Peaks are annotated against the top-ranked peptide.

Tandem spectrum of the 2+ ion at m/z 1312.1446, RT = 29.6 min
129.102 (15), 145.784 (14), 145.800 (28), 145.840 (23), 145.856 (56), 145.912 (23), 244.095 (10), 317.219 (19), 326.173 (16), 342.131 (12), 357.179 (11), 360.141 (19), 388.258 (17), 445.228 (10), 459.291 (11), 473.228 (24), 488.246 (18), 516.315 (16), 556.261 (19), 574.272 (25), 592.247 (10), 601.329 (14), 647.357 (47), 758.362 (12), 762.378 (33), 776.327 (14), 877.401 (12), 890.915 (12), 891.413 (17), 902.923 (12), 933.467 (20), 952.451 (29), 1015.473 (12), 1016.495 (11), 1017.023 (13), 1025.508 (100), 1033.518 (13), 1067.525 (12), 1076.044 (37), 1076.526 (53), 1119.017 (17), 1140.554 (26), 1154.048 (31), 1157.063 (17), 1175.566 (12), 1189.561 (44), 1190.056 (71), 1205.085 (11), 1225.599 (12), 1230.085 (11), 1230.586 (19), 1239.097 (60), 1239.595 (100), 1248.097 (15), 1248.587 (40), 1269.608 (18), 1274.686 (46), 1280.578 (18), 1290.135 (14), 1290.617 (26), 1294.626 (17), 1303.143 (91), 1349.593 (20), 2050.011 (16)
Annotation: 129.102 y1-H2O; 317.219 y3; 326.173 b3-H2O; 342.131 int(TEE-H2O); 360.141 int(TEE); 388.258 y4; 445.228 a4; 459.291 y5; 473.228 b4; 516.315 y6; 556.261 b5-H2O; 574.272 b5; 592.247 int(PFMTD); 647.357 y7; 758.362 b7; 762.378 y8; 877.401 y9; 933.467 y17^2+; 1016.495 y10-NH3; 1025.508 y19^2+; 1033.518 y10; 1067.525 y20-NH3^2+; 1076.044 y20^2+; 1140.554 y21^2+; 1154.048 b21^2+; 1189.561 b22^2+; 1190.056 b22^2+ 13C; 1205.085 y22^2+; 1230.085 b23-H2O^2+; 1230.586 b23-NH3^2+; 1239.097 b23^2+; 1239.595 b23^2+ 13C; 1274.686 y12; 1303.143 parent-H2O^2+; 1349.593 b12; 2050.011 y19
Call: LTEETPSPFMTDKLRDDMGAAAVK
Probability: 99%
Modifications: none
Formula: C112H183N29O39S2
Calculated mass: 2622.2669 Da
Intensity explained: 65%
Source protein: Biotin carboxylase (Celly_1266, F0RGR5)
Stretches of unproven order: L1-T2, P6-S7, P8-D12, K13-L14

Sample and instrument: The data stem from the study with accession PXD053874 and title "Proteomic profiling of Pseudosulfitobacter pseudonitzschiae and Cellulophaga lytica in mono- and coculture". The study covers Cellulophaga lytica and Pseudosulfitobacter pseudonitzschiae. The proteins had been digested by trypsin. For these measurements the instrument was Orbitrap Exploris 480 and fragmentation was done by HCD.